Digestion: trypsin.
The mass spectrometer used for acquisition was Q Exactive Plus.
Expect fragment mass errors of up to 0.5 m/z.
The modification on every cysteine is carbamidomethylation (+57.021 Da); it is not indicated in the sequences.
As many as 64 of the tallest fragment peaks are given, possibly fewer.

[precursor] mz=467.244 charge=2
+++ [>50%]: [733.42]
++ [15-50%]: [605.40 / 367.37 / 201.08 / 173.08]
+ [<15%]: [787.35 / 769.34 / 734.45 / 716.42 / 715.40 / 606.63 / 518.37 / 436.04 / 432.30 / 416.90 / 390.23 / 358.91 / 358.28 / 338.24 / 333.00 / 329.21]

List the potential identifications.
TVQSQGWK
Probability: 99%

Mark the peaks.
173.08 -> a2 | 201.08 -> b2 | 329.21 -> b3 | 358.28 -> y6-18^2 | 367.37 -> y6^2 | 390.23 -> y3 | 518.37 -> y4 | 605.40 -> y5 | 715.40 -> y6-18 | 716.42 -> y6-17 | 733.42 -> y6 | 734.45 -> y6 13C | 769.34 -> b7-18 | 787.35 -> b7

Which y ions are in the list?
y3, y4, y5 and y6.